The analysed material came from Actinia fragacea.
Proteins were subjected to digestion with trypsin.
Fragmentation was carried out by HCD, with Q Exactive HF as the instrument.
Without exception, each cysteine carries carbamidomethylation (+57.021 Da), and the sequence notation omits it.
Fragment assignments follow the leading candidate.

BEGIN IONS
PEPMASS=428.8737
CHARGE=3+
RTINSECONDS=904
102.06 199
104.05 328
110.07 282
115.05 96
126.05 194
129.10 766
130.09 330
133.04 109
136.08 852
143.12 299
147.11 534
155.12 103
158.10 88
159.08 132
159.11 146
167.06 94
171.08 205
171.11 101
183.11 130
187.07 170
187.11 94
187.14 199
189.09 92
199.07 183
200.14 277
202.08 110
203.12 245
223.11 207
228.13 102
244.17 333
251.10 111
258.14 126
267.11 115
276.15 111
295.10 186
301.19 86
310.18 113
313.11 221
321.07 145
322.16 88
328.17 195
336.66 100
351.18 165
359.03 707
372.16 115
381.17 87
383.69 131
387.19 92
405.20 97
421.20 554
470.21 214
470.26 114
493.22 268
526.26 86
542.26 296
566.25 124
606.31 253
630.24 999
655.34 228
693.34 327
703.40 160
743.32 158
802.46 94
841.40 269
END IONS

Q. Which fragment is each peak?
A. 147.11 y1 +K, 276.15 y2 +E, 405.20 y3 +E, 542.26 y4 +H, 655.34 y5 +L, 328.17 y5^2+, 841.40 y7 +GE, 421.20 y7^2+, 129.10 y1-H2O, 130.09 y1-NH3, 258.14 y2-H2O, 387.19 y3-H2O, 383.69 y6-H2O^2+, 526.26 y9-NH3^2+, 199.07 b2-H2O, 313.11 b3-H2O, 102.06 a1, 189.09 a2, 110.07 imm H

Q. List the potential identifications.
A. ESNIGELHEEK
Estimated probability: 99%